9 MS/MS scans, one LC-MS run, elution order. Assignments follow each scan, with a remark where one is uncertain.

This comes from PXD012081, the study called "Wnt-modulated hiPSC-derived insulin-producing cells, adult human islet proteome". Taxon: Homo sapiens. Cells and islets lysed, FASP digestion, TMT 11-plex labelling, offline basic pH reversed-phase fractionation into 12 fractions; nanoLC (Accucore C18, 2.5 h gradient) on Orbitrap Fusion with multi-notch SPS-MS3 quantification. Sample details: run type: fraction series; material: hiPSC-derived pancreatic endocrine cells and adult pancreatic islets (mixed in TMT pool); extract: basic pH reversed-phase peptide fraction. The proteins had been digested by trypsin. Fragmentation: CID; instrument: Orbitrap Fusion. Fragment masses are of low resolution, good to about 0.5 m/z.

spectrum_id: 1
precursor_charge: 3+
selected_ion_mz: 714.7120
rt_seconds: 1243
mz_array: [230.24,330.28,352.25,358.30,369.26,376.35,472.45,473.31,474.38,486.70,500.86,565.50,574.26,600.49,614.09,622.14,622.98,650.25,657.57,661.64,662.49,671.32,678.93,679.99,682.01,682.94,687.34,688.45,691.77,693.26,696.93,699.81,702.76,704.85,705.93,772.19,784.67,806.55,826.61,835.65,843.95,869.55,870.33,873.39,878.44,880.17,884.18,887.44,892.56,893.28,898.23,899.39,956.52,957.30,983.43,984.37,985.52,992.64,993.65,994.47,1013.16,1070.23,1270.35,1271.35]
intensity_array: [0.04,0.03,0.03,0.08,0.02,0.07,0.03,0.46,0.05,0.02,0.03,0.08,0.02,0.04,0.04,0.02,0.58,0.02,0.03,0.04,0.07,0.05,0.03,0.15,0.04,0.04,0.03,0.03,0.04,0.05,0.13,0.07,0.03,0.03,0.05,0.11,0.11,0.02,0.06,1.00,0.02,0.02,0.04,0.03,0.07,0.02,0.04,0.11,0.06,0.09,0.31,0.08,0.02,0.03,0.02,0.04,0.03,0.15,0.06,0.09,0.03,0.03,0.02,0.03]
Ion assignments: 330.28 = a1, 352.25 = y3-NH3, 358.30 = b1, 369.26 = y3, 473.31 = b2, 474.38 = b2 iso1, 600.49 = y6, 622.98 = b7²⁺, 679.99 = b8²⁺, 687.34 = y7, 772.19 = b10²⁺, 784.67 = y8, 835.65 = y14²⁺, 843.95 = b12²⁺, 869.55 = b4-H2O, 887.44 = b4 or b13²⁺, 893.28 = y15²⁺, 898.23 = y9, 899.39 = y9 iso1
Top candidate: (+229.16)-QN(+0.98)GK(+229.16)LEDNPSSGSPPR (95%)
Formula: C84[13C]8H150N24[15N]2O32; Calculated mass: 2141.1119 Da; Cleavages seen: 8 of 15; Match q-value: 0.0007; Order not fixed by the main ion series: G3-D7, S11-G12, P14-R16

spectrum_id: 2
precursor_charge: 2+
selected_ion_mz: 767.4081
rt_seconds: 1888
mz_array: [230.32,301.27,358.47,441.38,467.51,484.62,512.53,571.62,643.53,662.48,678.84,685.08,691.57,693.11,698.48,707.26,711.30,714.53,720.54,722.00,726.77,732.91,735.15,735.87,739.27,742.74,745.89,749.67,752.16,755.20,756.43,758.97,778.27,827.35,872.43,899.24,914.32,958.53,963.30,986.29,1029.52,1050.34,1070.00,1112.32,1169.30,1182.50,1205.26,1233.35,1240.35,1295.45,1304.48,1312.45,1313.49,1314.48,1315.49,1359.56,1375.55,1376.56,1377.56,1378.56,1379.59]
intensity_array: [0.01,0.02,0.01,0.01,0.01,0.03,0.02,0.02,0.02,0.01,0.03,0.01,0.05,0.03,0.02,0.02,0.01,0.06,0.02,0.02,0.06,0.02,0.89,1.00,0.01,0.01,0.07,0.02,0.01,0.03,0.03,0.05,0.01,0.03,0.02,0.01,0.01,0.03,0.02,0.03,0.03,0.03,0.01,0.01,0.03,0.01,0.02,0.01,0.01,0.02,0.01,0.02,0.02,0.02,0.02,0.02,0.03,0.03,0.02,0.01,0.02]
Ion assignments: 707.26 = b5, 756.43 = y7, 827.35 = y8, 958.53 = y9, 1029.52 = y10, 1050.34 = b9
Top candidate: (+229.16)-AGM(+15.99)AMAGQSPVLR (90%)
Formula: C61[13C]4H113N18[15N]O19S2; Calculated mass: 1532.8006 Da; Cleavages seen: 5 of 12; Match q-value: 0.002; Order not fixed by the main ion series: A1-M3, G7-S9, P10-R13

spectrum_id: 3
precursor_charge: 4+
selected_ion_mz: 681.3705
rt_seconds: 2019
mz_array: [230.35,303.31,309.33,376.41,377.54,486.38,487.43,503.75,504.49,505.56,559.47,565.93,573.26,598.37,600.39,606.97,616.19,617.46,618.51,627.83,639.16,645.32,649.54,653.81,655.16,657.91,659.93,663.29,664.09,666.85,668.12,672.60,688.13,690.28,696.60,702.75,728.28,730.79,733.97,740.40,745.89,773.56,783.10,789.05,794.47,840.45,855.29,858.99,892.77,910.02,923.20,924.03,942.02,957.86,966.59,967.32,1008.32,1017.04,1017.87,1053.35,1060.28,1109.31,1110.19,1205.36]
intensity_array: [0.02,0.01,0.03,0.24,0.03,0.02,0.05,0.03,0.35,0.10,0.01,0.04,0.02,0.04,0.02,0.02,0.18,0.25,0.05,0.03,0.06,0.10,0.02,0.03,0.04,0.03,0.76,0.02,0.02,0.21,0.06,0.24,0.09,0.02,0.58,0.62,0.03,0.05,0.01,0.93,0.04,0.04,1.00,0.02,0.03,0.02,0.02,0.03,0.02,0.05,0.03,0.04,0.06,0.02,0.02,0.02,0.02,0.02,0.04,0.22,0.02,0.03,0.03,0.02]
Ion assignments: 309.33 = y3²⁺, 376.41 = y1, 377.54 = y1 iso1, 504.49 = y2, 505.56 = y2 iso1, 616.19 = b7²⁺ or b12³⁺, 617.46 = y3, 618.51 = y3 iso1, 645.32 = b13³⁺, 702.75 = b15³⁺, 740.40 = b16³⁺, 783.10 = b17³⁺, 794.47 = b10²⁺, 858.99 = b11²⁺, 967.32 = b13²⁺, 1017.87 = b14²⁺, 1053.35 = b15²⁺
Top candidate: (+229.16)-K(+229.16)RGEGEDEVEEESTALQK(+229.16) with an M+1 precursor (99%)
Formula: C106[13C]12H196N27[15N]3O42; Calculated mass: 2720.4437 Da; Cleavages seen: 7 of 17; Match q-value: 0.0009; Order not fixed by the main ion series: K1-E10, E12-S13

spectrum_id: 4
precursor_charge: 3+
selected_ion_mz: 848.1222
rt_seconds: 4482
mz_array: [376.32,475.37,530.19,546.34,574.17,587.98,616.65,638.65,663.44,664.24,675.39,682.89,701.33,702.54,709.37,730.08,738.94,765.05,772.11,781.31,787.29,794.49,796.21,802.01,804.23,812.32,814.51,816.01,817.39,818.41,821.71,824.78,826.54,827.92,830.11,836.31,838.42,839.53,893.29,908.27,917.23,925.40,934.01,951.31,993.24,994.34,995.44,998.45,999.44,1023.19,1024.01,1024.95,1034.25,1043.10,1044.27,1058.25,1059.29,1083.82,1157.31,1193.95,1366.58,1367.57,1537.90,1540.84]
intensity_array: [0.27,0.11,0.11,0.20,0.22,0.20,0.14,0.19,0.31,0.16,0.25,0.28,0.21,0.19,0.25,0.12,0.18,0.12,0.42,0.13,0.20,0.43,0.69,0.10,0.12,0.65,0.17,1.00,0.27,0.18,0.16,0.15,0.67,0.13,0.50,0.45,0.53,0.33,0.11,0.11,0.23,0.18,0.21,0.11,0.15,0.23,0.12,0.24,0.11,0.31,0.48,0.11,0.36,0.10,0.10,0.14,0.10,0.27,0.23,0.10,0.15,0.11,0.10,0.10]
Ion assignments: 376.32 = y1, 475.37 = y2, 546.34 = y3, 587.98 = b9²⁺, 638.65 = b10²⁺, 675.39 = y4, 709.37 = b4, 730.08 = b12-H2O²⁺, 738.94 = b12²⁺, 781.31 = y12²⁺, 796.21 = b13²⁺, 816.01 = y13-H2O²⁺, 824.78 = y13²⁺, 838.42 = y5, 839.53 = y5 iso1, 917.23 = y15²⁺, 934.01 = b15²⁺, 951.31 = y6, 998.45 = b16²⁺, 1034.25 = b17²⁺, 1043.10 = y17²⁺, 1083.82 = b18²⁺
Top candidate: (+229.16)-NLHDALSGHTSNNIYEAVK(+229.16) with an M+1 precursor (99%)
Formula: C105[13C]8H179N29[15N]2O35; Calculated mass: 2540.3389 Da; Cleavages seen: 13 of 18; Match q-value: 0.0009; Order not fixed by the main ion series: N1-L2, H3-D4, A5-L6, G8-H9, S11-N12

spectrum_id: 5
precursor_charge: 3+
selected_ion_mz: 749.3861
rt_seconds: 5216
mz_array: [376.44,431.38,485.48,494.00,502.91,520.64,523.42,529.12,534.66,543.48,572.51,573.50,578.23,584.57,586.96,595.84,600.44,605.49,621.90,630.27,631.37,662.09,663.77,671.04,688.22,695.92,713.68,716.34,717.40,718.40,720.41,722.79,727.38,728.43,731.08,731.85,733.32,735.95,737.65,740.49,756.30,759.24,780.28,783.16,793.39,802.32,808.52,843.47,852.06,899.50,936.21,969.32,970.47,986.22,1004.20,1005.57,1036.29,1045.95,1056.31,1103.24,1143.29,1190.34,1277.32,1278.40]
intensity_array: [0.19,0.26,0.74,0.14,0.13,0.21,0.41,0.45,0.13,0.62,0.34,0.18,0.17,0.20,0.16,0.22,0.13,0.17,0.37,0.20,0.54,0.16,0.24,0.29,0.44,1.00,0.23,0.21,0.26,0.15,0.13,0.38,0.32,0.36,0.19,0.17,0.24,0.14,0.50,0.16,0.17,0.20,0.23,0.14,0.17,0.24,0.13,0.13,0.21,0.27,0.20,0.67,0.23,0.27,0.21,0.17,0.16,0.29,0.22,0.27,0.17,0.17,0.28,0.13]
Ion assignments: 485.48 = y8²⁺, 529.12 = y9²⁺, 572.51 = y10²⁺, 595.84 = b9²⁺, 621.90 = y11²⁺, 631.37 = y5, 688.22 = b4, 722.79 = y13²⁺, 759.24 = y6, 780.28 = y14²⁺, 802.32 = b5, 808.52 = b13²⁺, 852.06 = b14²⁺, 899.50 = b15-H2O²⁺ or b6-H2O, 969.32 = y8, 970.47 = y8 iso1, 1004.20 = b7, 1036.29 = b17²⁺, 1056.31 = y9, 1103.24 = b8, 1143.29 = y10, 1190.34 = b9, 1277.32 = b10, 1278.40 = b10 iso1
Top candidate: (+229.16)-ETIDNN(+0.98)SVSSPLQSLQQR (85%); or (+229.16)-ETIDN(+0.98)NSVSSPLQSLQQR (10%)
Formula: C90[13C]4H157N26[15N]O36; Calculated mass: 2245.1389 Da; Cleavages seen: 10 of 17; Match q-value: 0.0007; Order not fixed by the main ion series: E1-D4, N6-S7, P11-L12, L15-Q17

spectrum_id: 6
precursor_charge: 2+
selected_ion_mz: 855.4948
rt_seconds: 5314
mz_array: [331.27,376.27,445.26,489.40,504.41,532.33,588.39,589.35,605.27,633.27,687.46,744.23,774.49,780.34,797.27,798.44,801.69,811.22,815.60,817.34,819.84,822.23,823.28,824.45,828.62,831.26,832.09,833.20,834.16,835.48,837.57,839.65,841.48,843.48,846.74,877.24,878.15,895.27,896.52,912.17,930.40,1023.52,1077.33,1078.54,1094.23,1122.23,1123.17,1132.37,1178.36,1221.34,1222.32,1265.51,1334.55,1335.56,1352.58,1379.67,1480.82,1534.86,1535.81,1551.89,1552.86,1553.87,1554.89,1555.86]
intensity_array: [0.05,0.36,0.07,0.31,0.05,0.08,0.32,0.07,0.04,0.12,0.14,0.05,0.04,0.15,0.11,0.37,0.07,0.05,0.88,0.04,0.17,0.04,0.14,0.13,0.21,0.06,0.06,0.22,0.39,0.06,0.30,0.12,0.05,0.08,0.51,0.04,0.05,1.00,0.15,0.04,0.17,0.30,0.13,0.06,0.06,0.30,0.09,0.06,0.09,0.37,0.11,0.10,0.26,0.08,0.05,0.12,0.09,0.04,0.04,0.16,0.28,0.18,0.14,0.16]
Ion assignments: 331.27 = b1, 376.27 = y1, 445.26 = b2, 489.40 = y2, 504.41 = a3, 532.33 = b3, 588.39 = y3, 589.35 = y3 iso1, 605.27 = a4, 633.27 = b4, 687.46 = y4, 780.34 = b5, 798.44 = y5-NH3, 815.60 = y5, 846.74 = p-H2O²⁺, 877.24 = b6-H2O, 895.27 = b6, 930.40 = y6, 1023.52 = b7, 1077.33 = y7, 1122.23 = b8, 1123.17 = b8 iso1, 1178.36 = y8, 1221.34 = b9, 1222.32 = b9 iso1, 1265.51 = y9, 1334.55 = b10, 1335.56 = b10 iso1, 1379.67 = y10
Top candidate: (+229.16)-TNSTFN(+0.98)QVVLK(+229.16) (99%)
Formula: C71[13C]8H130N16[15N]2O23; Calculated mass: 1708.9765 Da; Cleavages seen: 10 of 10; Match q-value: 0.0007; Order not fixed by the main ion series: none

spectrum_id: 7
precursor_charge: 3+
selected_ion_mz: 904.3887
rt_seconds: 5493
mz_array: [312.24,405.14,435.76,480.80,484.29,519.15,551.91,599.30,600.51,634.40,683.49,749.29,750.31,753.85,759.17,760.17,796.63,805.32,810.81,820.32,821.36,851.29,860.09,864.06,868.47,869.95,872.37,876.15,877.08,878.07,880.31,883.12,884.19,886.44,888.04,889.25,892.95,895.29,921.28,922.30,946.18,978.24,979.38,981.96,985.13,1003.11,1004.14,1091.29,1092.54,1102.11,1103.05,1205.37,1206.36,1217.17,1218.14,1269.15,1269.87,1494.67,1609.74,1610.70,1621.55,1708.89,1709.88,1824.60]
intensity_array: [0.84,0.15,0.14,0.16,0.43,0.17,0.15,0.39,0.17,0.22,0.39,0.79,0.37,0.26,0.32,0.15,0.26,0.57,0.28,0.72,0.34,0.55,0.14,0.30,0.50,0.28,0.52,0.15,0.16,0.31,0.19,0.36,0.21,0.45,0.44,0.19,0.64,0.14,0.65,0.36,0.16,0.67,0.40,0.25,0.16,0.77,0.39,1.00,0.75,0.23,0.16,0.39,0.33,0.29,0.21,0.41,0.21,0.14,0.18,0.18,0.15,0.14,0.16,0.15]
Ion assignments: 312.24 = y2, 484.29 = y4, 551.91 = y9²⁺, 599.30 = y5, 634.40 = b4, 683.49 = b11²⁺, 749.29 = b5, 750.31 = b5 iso1, 753.85 = y12²⁺, 759.17 = y6, 760.17 = y6 iso1, 805.32 = b13²⁺, 810.81 = y13²⁺, 820.32 = b6, 821.36 = b6 iso1, 888.04 = y7, 921.28 = b7, 922.30 = b7 iso1, 946.18 = y16²⁺, 978.24 = b8, 979.38 = b8 iso1, 981.96 = y17²⁺, 985.13 = y8-H2O, 1003.11 = y8, 1004.14 = y8 iso1, 1091.29 = b9, 1102.11 = y9, 1103.05 = y9 iso1, 1205.37 = b10, 1206.36 = b10 iso1, 1217.17 = y10, 1218.14 = y10 iso1, 1269.15 = b21²⁺, 1494.67 = b12, 1609.74 = b13, 1610.70 = b13 iso1
Top candidate: (+229.16)-GFSLDATGLNC(+57.02)EDVDEC(+57.02)DGN(+0.98)HR (98%)
Formula: C106[13C]4H168N31[15N]O44S2; Calculated mass: 2710.1438 Da; Cleavages seen: 17 of 21; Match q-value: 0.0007; Order not fixed by the main ion series: G1-L4, G19-N20

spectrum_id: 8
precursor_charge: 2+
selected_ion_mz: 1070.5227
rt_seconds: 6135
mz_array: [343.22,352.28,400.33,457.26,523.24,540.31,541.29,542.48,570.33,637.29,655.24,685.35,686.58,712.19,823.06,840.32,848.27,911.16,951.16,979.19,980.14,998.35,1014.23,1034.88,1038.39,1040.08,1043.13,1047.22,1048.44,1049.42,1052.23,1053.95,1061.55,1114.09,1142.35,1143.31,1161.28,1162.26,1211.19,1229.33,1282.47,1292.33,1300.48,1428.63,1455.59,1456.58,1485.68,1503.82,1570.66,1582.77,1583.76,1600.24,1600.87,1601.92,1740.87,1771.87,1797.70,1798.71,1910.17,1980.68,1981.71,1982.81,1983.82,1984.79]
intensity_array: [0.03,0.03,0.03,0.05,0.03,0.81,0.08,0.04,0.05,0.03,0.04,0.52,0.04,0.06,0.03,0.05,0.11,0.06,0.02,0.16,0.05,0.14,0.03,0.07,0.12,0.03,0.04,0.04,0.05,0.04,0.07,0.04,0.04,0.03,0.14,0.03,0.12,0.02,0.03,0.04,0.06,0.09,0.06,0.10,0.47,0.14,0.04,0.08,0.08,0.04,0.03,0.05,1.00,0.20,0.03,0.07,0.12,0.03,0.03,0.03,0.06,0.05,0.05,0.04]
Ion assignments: 343.22 = b1, 400.33 = b2, 457.26 = b3, 523.24 = y6-NH3, 540.31 = y6, 541.29 = y6 iso1, 570.33 = b4, 637.29 = y7-H2O, 655.24 = y7, 685.35 = b5, 712.19 = y8, 840.32 = y9, 848.27 = b6, 911.16 = y10, 979.19 = b7, 980.14 = b7 iso1, 998.35 = y11, 1061.55 = p-H2O²⁺, 1142.35 = b8, 1161.28 = y12, 1162.26 = y12 iso1, 1229.33 = b9, 1282.47 = b10-H2O, 1292.33 = y13, 1300.48 = b10, 1428.63 = b11, 1455.59 = y14, 1456.58 = y14 iso1, 1485.68 = b12, 1570.66 = y15, 1582.77 = b13-H2O, 1600.87 = b13, 1601.92 = b13 iso1, 1740.87 = y17, 1771.87 = b16, 1797.70 = y18, 1798.71 = y18 iso1
Top candidate: (+229.16)-LGGLDYMYSAQGN(+0.98)GGGPPR (99%)
Formula: C90[13C]4H143N24[15N]O30S; Calculated mass: 2139.0258 Da; Cleavages seen: 14 of 18; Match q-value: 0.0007; Order not fixed by the main ion series: P17-R19

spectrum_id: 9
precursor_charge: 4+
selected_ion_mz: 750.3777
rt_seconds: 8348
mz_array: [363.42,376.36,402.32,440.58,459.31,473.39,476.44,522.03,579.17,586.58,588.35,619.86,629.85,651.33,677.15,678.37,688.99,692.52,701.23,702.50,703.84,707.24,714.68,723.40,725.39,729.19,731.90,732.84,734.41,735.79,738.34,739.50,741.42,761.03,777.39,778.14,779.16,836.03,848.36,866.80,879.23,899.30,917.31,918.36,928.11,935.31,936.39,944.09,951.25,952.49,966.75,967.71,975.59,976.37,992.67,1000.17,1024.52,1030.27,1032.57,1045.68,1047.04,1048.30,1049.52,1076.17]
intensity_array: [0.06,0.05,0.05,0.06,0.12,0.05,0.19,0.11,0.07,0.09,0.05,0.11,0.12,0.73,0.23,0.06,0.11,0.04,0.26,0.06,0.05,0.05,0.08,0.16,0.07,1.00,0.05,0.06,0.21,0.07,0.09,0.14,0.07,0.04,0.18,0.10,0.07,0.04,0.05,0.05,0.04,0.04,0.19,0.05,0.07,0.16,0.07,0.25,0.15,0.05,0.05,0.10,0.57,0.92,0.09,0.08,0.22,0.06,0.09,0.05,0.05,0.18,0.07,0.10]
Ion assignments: 651.33 = y17³⁺, 701.23 = b5, 707.24 = y6-H2O, 725.39 = y6, 848.36 = b6, 917.31 = b7-H2O, 918.36 = b7-H2O iso1, 935.31 = b7, 936.39 = b7 iso1, 951.25 = y8, 976.37 = y17²⁺, 1024.52 = b17²⁺, 1032.57 = y18²⁺, 1048.30 = b8, 1076.17 = y19²⁺
Top candidate: (+229.16)-SVGLDFSLP(+15.99)GMEHVYGIPEHADNLR (60%); or (+229.16)-SVGLDFSLPGM(+15.99)EHVYGIPEHADNLR (35%)